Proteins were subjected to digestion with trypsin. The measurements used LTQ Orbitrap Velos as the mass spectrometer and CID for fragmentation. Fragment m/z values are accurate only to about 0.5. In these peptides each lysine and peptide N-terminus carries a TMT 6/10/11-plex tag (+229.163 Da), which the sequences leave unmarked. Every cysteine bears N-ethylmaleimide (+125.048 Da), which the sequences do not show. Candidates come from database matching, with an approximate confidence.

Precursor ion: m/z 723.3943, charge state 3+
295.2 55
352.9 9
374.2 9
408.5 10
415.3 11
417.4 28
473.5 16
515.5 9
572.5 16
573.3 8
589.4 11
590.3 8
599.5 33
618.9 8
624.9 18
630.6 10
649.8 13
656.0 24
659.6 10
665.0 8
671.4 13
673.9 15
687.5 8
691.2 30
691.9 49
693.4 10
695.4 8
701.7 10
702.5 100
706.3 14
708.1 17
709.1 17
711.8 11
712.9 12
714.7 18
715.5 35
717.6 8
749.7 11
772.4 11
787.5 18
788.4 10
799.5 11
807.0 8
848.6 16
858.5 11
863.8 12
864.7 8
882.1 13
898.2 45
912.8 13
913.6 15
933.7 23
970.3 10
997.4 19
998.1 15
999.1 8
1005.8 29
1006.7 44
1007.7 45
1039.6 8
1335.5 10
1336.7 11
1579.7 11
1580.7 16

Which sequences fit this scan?
NVEVTVSVYDEDGKR (0.99)

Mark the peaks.
- y(3) 2+, 295.2
- y(4) 2+, 352.9
- a(2), 415.3
- y(5) 2+, 417.4
- b(3) or y(3)-NH3, 572.5
- y(3), 589.4
- y(9) 2+, 649.8
- b(10)-H2O 2+, 659.6
- b(4), 671.4
- y(4)-NH3, 687.5
- p-H2O 3+, 717.6
- y(11) 2+, 749.7
- b(5), 772.4
- y(13) 2+, 863.8
- b(14) 2+, 997.4
- b(8)-H2O, 1039.6
- b(10), 1335.5
- b(12), 1579.7

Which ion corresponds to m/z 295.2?
You are looking at y(3) 2+ at m/z 295.2, which corresponds to the last 3 residues (GKR), charge 2+.